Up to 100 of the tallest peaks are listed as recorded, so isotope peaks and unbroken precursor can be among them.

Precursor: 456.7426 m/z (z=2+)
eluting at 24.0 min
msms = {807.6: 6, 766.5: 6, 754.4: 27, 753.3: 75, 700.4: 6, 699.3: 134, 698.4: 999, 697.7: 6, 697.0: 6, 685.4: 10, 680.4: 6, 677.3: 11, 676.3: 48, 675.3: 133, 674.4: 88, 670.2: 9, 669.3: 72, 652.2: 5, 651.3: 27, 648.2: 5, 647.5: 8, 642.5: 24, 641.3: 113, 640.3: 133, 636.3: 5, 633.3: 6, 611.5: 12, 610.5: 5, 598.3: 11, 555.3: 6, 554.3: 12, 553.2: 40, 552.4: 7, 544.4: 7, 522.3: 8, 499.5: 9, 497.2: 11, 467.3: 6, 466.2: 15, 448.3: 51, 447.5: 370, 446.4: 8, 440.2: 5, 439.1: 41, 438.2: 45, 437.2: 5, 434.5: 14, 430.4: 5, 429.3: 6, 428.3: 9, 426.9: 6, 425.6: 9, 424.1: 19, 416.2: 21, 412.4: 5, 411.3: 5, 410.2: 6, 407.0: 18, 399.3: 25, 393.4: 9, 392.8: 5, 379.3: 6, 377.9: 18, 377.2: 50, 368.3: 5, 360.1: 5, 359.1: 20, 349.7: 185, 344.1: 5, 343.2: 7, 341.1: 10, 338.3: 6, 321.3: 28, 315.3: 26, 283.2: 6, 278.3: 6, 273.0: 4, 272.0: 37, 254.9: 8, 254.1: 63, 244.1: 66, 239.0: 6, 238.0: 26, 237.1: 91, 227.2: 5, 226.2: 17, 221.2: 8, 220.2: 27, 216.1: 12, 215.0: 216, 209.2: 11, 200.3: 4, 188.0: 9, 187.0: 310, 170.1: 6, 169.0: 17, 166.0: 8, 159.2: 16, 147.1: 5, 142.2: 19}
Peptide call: DVGPQTAPK - near certain
Theoretical neutral mass: 911.4712 Da; Error: -0.7 ppm; Share of listed intensity explained: 63%; Bond coverage: 5 of 8; Organism: Thermaerobacillus caldiproteolyticus; Measured neutral mass: 911.471 Da; Order taken from the database: D1-V2, P4-Q5, P8-K9
Fragment ions:
a2	187.0
b2	215.0
b3-H2O	254.1
b3	272.0
y3	315.3
y6^2	321.3
y7^2	349.7
y4	416.2
parent-H2O^2	447.5
y6	641.3
y6 M+1	642.5
b7-H2O	651.3
b7-H2O M+1	652.2
b7	669.3
b7 M+1	670.2
y7	698.4
y7 M+1	699.3

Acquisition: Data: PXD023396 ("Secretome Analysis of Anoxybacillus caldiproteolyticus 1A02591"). Organism of origin: Thermaerobacillus caldiproteolyticus. The sample: strain: 1A02591; material: culture supernatant (secretome); medium: casein medium (0.3% casein, 0.2% yeast extract, artificial seawater, pH 7.5); time: 12 h growth at 55°C; extract: TCA/acetone precipitated proteins, trypsin digest; genome: JAEILW000000000. Proteolytic enzyme: trypsin. Peptides were fragmented with CID and the spectra were recorded on LTQ Orbitrap Elite. Fragment m/z values are accurate only to about 0.5.